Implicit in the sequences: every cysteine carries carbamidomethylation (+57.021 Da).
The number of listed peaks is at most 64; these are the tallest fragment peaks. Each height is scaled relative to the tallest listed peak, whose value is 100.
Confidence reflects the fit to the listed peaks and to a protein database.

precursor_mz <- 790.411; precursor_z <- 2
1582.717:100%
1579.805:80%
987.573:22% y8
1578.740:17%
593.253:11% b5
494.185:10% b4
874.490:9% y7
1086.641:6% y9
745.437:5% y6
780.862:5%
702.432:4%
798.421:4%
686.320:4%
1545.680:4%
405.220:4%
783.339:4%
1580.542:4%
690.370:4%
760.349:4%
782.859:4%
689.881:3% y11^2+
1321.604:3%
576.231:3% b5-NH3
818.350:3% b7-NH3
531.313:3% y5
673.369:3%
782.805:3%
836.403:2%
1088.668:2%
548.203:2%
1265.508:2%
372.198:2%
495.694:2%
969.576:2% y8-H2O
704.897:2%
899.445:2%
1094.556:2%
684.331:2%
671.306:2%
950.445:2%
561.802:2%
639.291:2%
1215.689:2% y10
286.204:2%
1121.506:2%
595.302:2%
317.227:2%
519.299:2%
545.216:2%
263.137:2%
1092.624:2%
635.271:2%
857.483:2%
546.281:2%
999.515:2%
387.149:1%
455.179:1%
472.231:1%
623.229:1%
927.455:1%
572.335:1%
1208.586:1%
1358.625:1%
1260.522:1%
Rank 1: SNYEVLEK(+86.04)DVGLK
Conf.: likely, 80%
Runners-up: SNYEVLEKDVGLK(+86.04) (unlikely, 10%)
Protein: Focal adhesion kinase 1 (Ptk2, P34152)

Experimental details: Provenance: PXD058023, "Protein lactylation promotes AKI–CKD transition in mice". The specimen is from Mus musculus. The protein sample was treated with trypsin for digestion. These spectra were measured on timsTOF Pro. Peaks come from MaxQuant's processed lists, in which most multiply charged fragments are given as 1+.